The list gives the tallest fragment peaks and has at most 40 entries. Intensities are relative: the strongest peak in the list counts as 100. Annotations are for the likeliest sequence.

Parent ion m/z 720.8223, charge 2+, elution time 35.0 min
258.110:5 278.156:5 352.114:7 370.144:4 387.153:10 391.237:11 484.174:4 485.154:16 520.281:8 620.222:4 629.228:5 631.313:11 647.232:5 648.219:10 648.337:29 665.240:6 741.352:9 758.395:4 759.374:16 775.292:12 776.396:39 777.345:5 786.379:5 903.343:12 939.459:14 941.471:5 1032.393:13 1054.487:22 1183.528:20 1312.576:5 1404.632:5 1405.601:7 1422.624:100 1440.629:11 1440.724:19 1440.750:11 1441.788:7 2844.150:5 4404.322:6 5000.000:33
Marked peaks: 278.156: y2+ +MK, 391.237: y3+ +L, 520.281: y4+ +E, 648.337: y5+ +Q, 776.396: y6+ +Q, 939.459: y7+ +Y, 1054.487: y8+ +D, 1183.528: y9+ +E, 1312.576: y10+ +E, 258.110: b2+ +QE, 387.153: b3+ +E, 665.240: b5+ +DY, 631.313: y5-NH3+, 758.395: y6-H2O+, 759.374: y6-NH3+, 484.174: b4-H2O+, 485.154: b4-NH3+, 647.232: b5-H2O+, 648.219: b5-NH3+, 775.292: b6-H2O+, 903.343: b7-H2O+, 1032.393: b8-H2O+, 1440.629: p+
Putative peptide: QEEDYQQELMK
Confidence in the match: 0.99
Backbone bonds with an ion: 9 of 10
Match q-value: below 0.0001
Source protein: Tumor protein D54 (BJG266_LOCUS38108, A0A813U2Y2)
Neutral mass: 1439.630 Da

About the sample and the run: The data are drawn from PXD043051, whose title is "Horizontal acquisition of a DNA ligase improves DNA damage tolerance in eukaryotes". Sample organism: Adineta vaga. Sample details: material: whole animal soluble protein extract. Protein digestion was performed with trypsin. Instrument | timsTOF Pro.